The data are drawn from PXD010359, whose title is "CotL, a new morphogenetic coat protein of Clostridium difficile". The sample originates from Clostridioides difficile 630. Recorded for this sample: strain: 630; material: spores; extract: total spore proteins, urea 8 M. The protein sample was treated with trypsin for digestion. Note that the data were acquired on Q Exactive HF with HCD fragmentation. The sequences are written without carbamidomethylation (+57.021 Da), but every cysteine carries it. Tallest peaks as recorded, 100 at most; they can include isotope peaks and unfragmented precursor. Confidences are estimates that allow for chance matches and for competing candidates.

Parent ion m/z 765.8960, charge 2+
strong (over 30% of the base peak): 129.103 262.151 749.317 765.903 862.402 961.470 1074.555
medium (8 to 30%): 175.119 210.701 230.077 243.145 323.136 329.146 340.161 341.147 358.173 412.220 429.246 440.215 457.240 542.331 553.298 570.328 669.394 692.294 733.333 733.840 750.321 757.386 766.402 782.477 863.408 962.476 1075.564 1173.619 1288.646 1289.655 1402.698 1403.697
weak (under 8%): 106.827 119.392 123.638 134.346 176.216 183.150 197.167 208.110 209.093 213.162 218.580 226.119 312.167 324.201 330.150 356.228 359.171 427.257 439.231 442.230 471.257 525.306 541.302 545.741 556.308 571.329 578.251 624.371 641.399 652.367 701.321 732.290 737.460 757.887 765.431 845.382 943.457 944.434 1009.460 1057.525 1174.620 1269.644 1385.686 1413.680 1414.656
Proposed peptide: KNDVIVLGNSNDSR - 0.50; alternatively KNDVLVLGNSNDSR - 0.50
Fragment ions, assuming the first: [(961.47, "y9"), (1074.56, "y10"), (862.40, "y8"), (749.32, "y7"), (262.15, "y2"), (1402.70, "y13"), (1075.56, "y10 iso1"), (1288.65, "y12"), (329.15, "internal NDV"), (962.48, "y9 iso1"), (863.41, "y8 iso1"), (1173.62, "y11"), (358.17, "b3"), (457.24, "b4"), (570.33, "b5"), (429.25, "a4"), (542.33, "a5"), (669.39, "b6"), (750.32, "y7 iso1"), (440.22, "b4-NH3"), (1403.70, "y13 iso1"), (692.29, "y6"), (340.16, "b3-H2O"), (1289.66, "y12 iso1"), (243.15, "b2"), (341.15, "b3-NH3"), (782.48, "b7"), (175.12, "y1"), (757.39, "prec-NH3^2"), (553.30, "b5-NH3"), (230.08, "internal ND"), (1174.62, "y11 iso1"), (226.12, "b2-NH3"), (439.23, "b4-H2O"), (641.40, "a6"), (571.33, "b5 iso1"), (1269.64, "b12"), (757.89, "prec-NH3^2 iso1"), (442.23, "internal NDVI"), (578.25, "y5"), (652.37, "b6-NH3"), (845.38, "y8-NH3"), (1057.53, "y10-NH3"), (732.29, "y7-NH3"), (943.46, "y9-H2O"), (427.26, "internal DVIV"), (359.17, "y3-H2O"), (330.15, "internal NDV iso1"), (213.16, "internal VI")]